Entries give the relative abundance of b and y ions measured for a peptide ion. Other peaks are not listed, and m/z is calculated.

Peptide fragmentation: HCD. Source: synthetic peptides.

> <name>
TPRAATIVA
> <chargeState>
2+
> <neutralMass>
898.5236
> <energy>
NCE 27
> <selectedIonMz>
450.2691
189.123=17% "y2+"
299.669=2% "b6++"
302.207=1% "y3+"
356.211=4% "b7++"
405.745=1% "b8++"
426.246=1% "b4+"
497.283=2% "b5+"
598.331=20% "b6+"
701.430=1% "y7+"
711.415=100% "b7+"
798.483=1% "y8+"
810.483=7% "b8+"

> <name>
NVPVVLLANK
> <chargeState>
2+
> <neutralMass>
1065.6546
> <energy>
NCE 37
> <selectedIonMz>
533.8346
147.113=24% "y1+"
214.119=37% "b2+"
261.156=39% "y2+"
332.193=53% "y3+"
427.279=33% "y8++"
445.277=56% "y4+"
558.361=57% "y5+"
657.429=100% "y6+"
756.498=42% "y7+"
853.551=92% "y8+"

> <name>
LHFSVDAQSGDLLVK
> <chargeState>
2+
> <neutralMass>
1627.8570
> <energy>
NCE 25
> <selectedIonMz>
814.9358
147.113=11% "y1+"
246.181=9% "y2+"
251.150=89% "b2+"
398.219=38% "b3+"
472.349=11% "y4+"
485.251=10% "b4+"
584.319=4% "b5+"
635.807=4% "b12++"
644.398=4% "y6+"
692.349=4% "b13++"
699.346=11% "b6+"
731.430=9% "y7+"
758.394=38% "y14++"
770.383=8% "b7+"
859.488=4% "y8+"
898.442=6% "b8+"
930.525=14% "y9+"
1045.552=28% "y10+"
1144.621=18% "y11+"
1157.522=10% "b11+"
1231.653=41% "y12+"
1270.606=5% "b12+"
1378.721=100% "y13+"
1383.690=10% "b13+"
1482.759=8% "b14+"

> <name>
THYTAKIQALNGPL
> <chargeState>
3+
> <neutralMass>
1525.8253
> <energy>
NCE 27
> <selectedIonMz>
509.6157
132.102=16% "y1+"
229.155=100% "y2+"
239.114=50% "b2+"
286.176=8% "y3+"
351.682=2% "b6++"
402.177=15% "b3+"
408.224=3% "b7++"
472.253=5% "b8++"
477.293=2% "y9++"
503.225=5% "b4+"
507.772=26% "b9++"
564.314=32% "b10++"
574.262=10% "b5+"
621.336=3% "b11++"
649.846=28% "b12++"
698.373=4% "b13++"
815.441=3% "b7+"
943.500=4% "b8+"
1014.537=2% "b9+"

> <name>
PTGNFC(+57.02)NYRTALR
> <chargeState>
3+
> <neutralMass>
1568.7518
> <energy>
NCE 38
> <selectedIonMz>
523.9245
175.119=41% "y1+"
199.108=13% "b2+"
288.203=3% "y2+"
359.240=3% "y3+"
447.251=3% "y7++"
460.288=9% "y4+"
527.267=6% "y8++"
600.801=17% "y9++"
657.822=9% "y10++"
686.333=70% "y11++"
736.857=100% "y12++"

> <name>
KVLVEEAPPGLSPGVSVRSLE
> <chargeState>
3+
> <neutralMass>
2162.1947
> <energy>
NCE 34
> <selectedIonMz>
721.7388
148.060=19% "y1+"
228.171=2% "b2+"
261.145=2% "y2+"
341.255=4% "b3+"
433.753=5% "b8++"
440.323=6% "b4+"
472.264=64% "y9++"
504.278=6% "y4+"
510.790=3% "b10++"
515.780=5% "y10++"
569.366=4% "b5+"
603.346=13% "y5+"
649.359=2% "y13++"
690.378=55% "y6+"
697.886=17% "y14++"
698.408=19% "b6+"
769.445=50% "b7+"
789.446=21% "y7+"
846.468=57% "y8+"
866.498=8% "b8+"
943.521=100% "y9+"
1020.572=26% "b10+"
1030.553=21% "y10+"
1133.656=9% "b11+"
1200.658=4% "y12+"
1220.688=8% "b12+"
1297.711=7% "y13+"

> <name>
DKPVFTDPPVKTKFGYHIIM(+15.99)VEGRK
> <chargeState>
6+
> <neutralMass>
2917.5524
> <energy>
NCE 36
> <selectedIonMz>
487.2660
147.113=100% "y1+"
180.621=10% "y3++"
244.129=40% "b2+"
294.677=5% "y5++"
303.214=3% "y2+"
341.182=7% "b3+"
344.687=6% "b6++"
360.235=48% "y3+"
366.874=5% "y9+++"
368.195=19% "y6++"
424.737=35% "y7++"
440.250=94% "b4+"
481.279=58% "y8++"
485.273=6% "b13+++"
489.278=58% "y4+"
531.957=5% "y13+++"
549.808=17% "y9++"
553.303=5% "b15+++"
565.640=5% "y14+++"
587.319=47% "b5+"
588.346=55% "y5+"
608.338=19% "y15+++"
631.340=17% "y10++"
641.361=15% "y16+++"
659.850=13% "y11++"
663.359=14% "b12++"
673.712=54% "y17+++"
706.063=33% "y18+++"
733.385=17% "y12++"
735.382=29% "y6+"
797.432=6% "y13++"
847.956=14% "y14++"
848.466=25% "y7+"
912.003=8% "y15++"
961.538=11% "y16++"
961.550=11% "y8+"

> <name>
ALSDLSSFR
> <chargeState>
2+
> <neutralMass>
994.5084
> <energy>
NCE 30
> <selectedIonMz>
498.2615
175.119=2% "y1+"
185.128=23% "b2+"
272.160=3% "b3+"
305.171=2% "y5++"
322.187=1% "y2+"
387.187=4% "b4+"
406.201=1% "y7++"
409.219=6% "y3+"
462.743=1% "y8++"
496.251=27% "y4+"
500.271=1% "b5+"
609.336=26% "y5+"
724.362=18% "y6+"
811.394=100% "y7+"
924.479=2% "y8+"

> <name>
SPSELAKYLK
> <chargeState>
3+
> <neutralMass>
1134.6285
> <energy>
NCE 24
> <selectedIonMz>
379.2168
147.113=8% "y1+"
185.092=15% "b2+"
212.134=1% "y3++"
260.197=2% "y2+"
272.124=1% "b3+"
276.181=2% "y4++"
311.700=2% "y5++"
357.195=1% "b7++"
368.242=9% "y6++"
401.167=2% "b4+"
423.260=7% "y3+"
432.763=4% "y7++"
438.727=1% "b8++"
476.279=100% "y8++"
495.269=2% "b9++"
514.251=2% "b5+"
524.805=93% "y9++"
551.355=4% "y4+"
585.288=1% "b6+"
622.392=5% "y5+"
713.383=1% "b7+"
735.476=6% "y6+"
864.519=2% "y7+"
876.446=1% "b8+"
951.551=3% "y8+"

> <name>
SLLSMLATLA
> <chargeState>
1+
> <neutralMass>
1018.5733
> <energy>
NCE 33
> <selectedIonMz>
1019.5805
201.123=12% "b2+"
532.280=100% "b5+"
645.364=37% "b6+"
716.401=13% "b7+"
817.449=11% "b8+"

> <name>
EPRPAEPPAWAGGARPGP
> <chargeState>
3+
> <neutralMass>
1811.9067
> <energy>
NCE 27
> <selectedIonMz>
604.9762
116.071=3% "y1+"
173.092=1% "y2+"
227.103=2% "b2+"
270.145=5% "y3+"
306.167=1% "y7++"
340.672=1% "b6++"
341.685=4% "y8++"
383.204=1% "b3+"
389.198=8% "b7++"
434.725=8% "y9++"
437.725=7% "b8++"
473.243=10% "b9++"
497.283=3% "y5+"
518.770=2% "y11++"
551.294=6% "b5+"
554.305=16% "y6+"
566.283=24% "b10++"
567.296=31% "y12++"
601.801=31% "b11++"
611.326=100% "y7+"
630.312=6% "b12++"
658.823=1% "b13++"
680.336=26% "b6+"
682.363=49% "y8+"
772.392=5% "b15++"
777.389=4% "b7+"
868.442=11% "y9+"
939.480=5% "y10+"
945.479=41% "b9+"
1036.532=4% "y11+"
1131.558=3% "b10+"

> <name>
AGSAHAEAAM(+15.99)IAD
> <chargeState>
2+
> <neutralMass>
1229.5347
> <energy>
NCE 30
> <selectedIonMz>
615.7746
129.066=1% "b2+"
134.045=6% "y1+"
205.082=20% "y2+"
318.166=6% "y3+"
348.159=1% "b8++"
383.678=17% "b9++"
424.194=3% "b5+"
457.195=100% "b10++"
495.231=3% "b6+"
513.737=10% "b11++"
549.256=2% "b12++"
624.274=7% "b7+"
695.311=11% "b8+"
766.348=39% "b9+"
913.383=88% "b10+"
1026.467=12% "b11+"

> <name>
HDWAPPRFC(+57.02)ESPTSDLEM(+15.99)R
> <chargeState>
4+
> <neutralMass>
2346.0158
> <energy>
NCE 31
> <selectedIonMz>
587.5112
175.119=15% "y1+"
253.093=61% "b2+"
282.644=4% "y4++"
322.154=21% "y2+"
430.712=3% "b7++"
439.172=21% "b3+"
451.197=50% "y3+"
461.868=8% "b11+++"
482.724=11% "y8++"
510.210=60% "b4+"
527.902=4% "b13+++"
564.281=48% "y4+"
584.261=14% "b9++"
607.262=2% "b5+"
648.783=46% "b10++"
679.308=32% "y5+"
692.299=100% "b11++"
766.340=53% "y6+"
791.349=9% "b13++"
867.388=15% "y7+"
892.378=13% "b15++"